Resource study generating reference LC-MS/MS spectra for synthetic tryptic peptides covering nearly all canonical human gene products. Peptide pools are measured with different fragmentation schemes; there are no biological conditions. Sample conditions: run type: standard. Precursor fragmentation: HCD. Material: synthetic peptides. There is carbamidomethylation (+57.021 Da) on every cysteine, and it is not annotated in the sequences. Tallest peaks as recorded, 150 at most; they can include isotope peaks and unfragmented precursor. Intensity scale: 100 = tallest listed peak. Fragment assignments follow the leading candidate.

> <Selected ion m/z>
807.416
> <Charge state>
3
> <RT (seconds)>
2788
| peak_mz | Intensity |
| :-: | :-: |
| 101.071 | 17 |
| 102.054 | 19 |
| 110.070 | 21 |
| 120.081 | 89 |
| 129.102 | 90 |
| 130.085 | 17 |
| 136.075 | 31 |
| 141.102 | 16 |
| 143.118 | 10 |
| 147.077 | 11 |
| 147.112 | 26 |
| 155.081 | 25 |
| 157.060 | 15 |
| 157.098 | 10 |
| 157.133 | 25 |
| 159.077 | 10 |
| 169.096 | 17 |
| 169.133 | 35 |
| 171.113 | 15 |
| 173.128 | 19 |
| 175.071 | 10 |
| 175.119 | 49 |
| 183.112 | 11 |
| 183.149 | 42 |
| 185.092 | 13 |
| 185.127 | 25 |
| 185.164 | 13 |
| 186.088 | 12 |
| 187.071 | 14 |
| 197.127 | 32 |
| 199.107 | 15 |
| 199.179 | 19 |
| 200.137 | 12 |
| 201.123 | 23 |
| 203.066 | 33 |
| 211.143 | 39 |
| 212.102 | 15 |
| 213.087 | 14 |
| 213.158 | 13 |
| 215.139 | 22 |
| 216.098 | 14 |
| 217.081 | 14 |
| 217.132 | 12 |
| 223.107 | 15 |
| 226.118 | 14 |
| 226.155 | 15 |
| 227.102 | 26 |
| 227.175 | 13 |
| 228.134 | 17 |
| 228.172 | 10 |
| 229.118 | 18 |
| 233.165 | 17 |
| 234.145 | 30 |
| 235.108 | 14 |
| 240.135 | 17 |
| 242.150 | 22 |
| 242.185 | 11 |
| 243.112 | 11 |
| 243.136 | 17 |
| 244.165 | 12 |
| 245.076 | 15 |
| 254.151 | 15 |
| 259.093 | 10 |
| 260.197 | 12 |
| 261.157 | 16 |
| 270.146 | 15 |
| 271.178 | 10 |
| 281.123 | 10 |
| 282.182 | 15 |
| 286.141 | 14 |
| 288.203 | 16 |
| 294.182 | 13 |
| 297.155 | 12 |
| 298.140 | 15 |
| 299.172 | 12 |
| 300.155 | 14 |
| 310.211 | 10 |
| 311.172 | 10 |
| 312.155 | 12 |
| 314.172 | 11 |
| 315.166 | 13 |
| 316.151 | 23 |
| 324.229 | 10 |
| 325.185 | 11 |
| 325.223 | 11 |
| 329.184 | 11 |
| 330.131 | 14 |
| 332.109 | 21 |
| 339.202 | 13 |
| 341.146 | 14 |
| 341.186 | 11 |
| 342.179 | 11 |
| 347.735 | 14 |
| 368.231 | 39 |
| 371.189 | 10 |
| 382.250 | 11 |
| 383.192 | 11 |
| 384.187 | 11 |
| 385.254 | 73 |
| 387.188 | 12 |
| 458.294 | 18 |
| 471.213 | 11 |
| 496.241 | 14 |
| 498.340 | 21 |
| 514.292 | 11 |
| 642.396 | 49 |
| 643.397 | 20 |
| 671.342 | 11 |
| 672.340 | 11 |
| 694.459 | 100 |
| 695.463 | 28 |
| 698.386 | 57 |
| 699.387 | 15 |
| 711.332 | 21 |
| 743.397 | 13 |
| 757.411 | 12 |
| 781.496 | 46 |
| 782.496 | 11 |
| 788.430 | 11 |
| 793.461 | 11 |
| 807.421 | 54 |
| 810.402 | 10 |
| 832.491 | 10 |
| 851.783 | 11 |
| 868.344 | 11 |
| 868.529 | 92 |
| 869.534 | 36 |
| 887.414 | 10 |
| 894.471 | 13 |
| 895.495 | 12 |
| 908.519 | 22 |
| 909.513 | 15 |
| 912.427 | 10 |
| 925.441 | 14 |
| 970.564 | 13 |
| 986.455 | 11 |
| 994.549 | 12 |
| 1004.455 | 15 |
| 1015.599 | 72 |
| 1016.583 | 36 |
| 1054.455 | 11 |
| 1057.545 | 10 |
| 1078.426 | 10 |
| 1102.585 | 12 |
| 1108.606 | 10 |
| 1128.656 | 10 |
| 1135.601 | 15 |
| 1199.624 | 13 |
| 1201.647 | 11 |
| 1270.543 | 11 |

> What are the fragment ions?
175.119 y1, 288.203 y2, 385.254 y3, 498.340 y4, 694.459 y6, 347.735 y6²⁺, 781.496 y7, 868.529 y8, 1015.599 y9, 994.549 y19²⁺, 203.066 b2, 332.109 b3, 1004.455 b10, 912.427 b18²⁺, 271.178 y2-NH3, 368.231 y3-NH3, 382.250 y7-H2O²⁺, 986.455 b10-H2O, 175.071 a2, 807.421 prec³⁺, 297.155 internal GEK-H2O, 310.211 internal PVI, 315.166 internal GEK, 324.229 internal IPI, 102.054 immonium E, 120.081 immonium F, 695.463 y6+i, 782.496 y7+i, 869.534 y8+i

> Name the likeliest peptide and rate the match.
SDETGEKSGLNSSLFSSPVIPIR
Estimated confidence: 99%